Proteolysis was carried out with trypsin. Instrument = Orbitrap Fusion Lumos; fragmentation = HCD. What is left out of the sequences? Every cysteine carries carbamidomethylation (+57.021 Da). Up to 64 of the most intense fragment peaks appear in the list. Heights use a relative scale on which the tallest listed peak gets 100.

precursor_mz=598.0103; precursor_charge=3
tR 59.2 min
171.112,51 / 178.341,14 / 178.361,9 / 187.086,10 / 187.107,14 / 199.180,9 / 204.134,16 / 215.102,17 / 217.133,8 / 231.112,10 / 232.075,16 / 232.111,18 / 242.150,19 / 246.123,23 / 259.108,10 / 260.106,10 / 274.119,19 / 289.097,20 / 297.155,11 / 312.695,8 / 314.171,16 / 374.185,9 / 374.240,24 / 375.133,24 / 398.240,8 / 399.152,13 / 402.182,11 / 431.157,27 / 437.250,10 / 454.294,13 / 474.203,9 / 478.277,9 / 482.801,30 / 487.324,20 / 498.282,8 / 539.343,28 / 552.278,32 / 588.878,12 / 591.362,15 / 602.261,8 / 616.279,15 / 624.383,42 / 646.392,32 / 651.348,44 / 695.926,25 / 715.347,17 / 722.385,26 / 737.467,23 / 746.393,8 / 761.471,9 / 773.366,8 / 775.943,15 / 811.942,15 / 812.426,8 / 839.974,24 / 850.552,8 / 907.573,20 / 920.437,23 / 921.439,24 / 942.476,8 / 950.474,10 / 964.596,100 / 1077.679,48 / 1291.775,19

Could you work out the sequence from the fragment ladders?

Precursor m/z = 598.0103, charge = 3+, neutral mass = 1791.009 Da.

y series from the C-terminal end, starting value H2O + H+ (19.018):
y2 204.134: +185.116 = possibly G + K (order not shown)
y4 374.240: +170.106 = possibly A + V, or G + L/I (order not shown)
y5 487.324: +113.084 = L/I
y6 624.383: +137.059 = H
y7 737.467: +113.084 = L/I
y8 850.552: +113.085 = L/I
y9 907.573: +57.021 = G
y10 964.596: +57.023 = G
y11 1077.679: +113.083 = L/I
y13 1291.775: +214.096 = possibly D + V (order not shown)
From: last y ion; to: whole peptide (MH+); difference: 500.24 = a gap (residues unknown)

Stepping through the b ions from the N-terminus, beginning from a proton (1.007):
b2 171.112: +170.105 = possibly A + V, or G + L/I (order not shown)
b3 242.150: +71.038 = A
b4 402.182: +160.032 = C(+57.02)
b6 616.279: +214.097 = possibly D + V (order not shown)
b7 715.347: +99.068 = V
b? 942.476: +227.129 = possibly A + R, or L/I + N, or Q + V (order not shown)

Given the precursor mass, the b ion at 402.182 and the y ion at 1291.775 break bonds that are 99.07 apart: V
Given the precursor mass, the b ion at 616.279 and the y ion at 1291.775 break bonds that are 115.03 apart: D

Combined: [170.105]ACVDVLGGLLHL[170.106][185.116]. These steps give only the mass of each gap. Mass does not tell L from I, so L stands for either.

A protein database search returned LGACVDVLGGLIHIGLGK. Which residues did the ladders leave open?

The gap of 170.105 is LG, calculated 170.106.
The gap of 170.106 is GL, calculated 170.106.
The gap of 185.116 is GK, calculated 185.116.
Its calculated mass is 1791.008 Da, and the precursor gives 1791.009.

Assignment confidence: very strong
Fragment annotation: b(2) 171.11; y(2)-NH3 187.11; y(2) 204.13; internal VD 215.10; internal AC 232.08; internal CV-CO 232.11; b(3) 242.15; internal CV 260.11; internal GAC 289.10; y(6)++ 312.70; internal VDV 314.17; a(4) 374.19; y(4) 374.24; internal CVD 375.13; b(4) 402.18; y(9)++ 454.29; internal CVDV 474.20; y(10)++ 482.80; y(5) 487.32; y(11)++ 539.34; y(12)++ 588.88; b(6) 616.28; y(6) 624.38; y(13)++ 646.39; y(14)++ 695.93; b(7) 715.35; y(7) 737.47; y(15)++ 775.94; y(17)++ 839.97; y(8) 850.55; y(9) 907.57; b(10) 942.48; y(10) 964.60; y(11) 1077.68; y(13) 1291.78